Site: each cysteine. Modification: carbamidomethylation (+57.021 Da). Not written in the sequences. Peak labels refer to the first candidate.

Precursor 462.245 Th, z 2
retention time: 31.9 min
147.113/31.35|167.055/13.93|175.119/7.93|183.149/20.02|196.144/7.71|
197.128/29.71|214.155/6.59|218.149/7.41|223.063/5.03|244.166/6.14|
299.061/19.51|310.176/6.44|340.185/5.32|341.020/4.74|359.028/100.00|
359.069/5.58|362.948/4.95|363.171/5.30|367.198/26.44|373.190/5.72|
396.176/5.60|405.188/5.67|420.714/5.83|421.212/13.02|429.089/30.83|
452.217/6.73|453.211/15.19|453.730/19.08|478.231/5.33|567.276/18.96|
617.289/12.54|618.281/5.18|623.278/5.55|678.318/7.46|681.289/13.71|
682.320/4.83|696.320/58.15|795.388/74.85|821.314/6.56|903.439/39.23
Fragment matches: y1 147.113, y2 310.176, y3 367.198, y5 567.276, y6 696.320, y7 795.388, y4-H2O 478.231, b3-NH3 340.185, p-NH3 2+ 453.730
Proposed sequence: KVEAEGYK
P(correct): 99%
Mods: none
Elemental formula: C41H66N10O14
Calculated monoisotopic mass: 922.4760 Da
Share of listed intensity explained: 36%
Bond coverage: 6 of 7
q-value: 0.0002
Protein: PepSY domain-containing protein (AZI86_05300, A0A150WPN2)
Location: 40-47
Organism: Bdellovibrio bacteriovorus
Order taken from the database: A4-E5

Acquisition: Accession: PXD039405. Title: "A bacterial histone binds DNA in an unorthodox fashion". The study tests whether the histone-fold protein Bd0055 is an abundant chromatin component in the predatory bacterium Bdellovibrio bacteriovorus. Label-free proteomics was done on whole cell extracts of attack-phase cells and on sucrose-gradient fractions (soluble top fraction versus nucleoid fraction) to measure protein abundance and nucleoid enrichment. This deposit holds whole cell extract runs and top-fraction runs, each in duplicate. Experimental condition: organism: Bdellovibrio bacteriovorus; material: cells; extract: whole cell extract; method: Q Exactive, HCD, 120 min gradient. Cleavage enzyme: trypsin. Fragmentation by HCD.